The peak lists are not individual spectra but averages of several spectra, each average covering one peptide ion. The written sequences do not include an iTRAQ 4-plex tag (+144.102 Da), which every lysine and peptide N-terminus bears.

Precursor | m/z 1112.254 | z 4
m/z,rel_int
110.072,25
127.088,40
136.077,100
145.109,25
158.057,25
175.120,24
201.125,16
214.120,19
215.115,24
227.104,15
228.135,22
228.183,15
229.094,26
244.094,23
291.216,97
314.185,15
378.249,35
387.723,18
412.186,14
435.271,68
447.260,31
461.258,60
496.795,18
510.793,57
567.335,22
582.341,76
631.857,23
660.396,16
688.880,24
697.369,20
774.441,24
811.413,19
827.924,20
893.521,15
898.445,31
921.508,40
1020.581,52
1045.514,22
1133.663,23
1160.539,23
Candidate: NKENFVIENYDENNEEFYSDINNYDFSNDFGSK
Confidence in the match: 99%
Elemental formula: C188[13C]9H277N46[15N]3O69 | Theoretical neutral mass: 4444.9886 Da | Backbone bonds with an ion: 17 of 32 | Residues the ladder does not order: N1-E3, Y10-D11, E12-Y24
Peak assignments:
mz,ion
136.077,imm Y
145.109,whole tag
228.135,int. IN
229.094,int. NN
244.094,int. EN
291.216,y1+
378.249,y2+
387.723,b4++
435.271,y3+
461.258,b5++
510.793,b6++
567.335,b7++
582.341,y4+
631.857,b8++
660.396,b3+
688.880,b9++
697.369,y5+
774.441,b4+
811.413,y6+
827.924,b11++
893.521,a5+
898.445,y7+
921.508,b5+
1020.581,b6+
1045.514,y8+
1133.663,b7+
1160.539,y9+

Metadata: Sample organism: Plasmodium falciparum. Tandem mass spectra were obtained by HCD.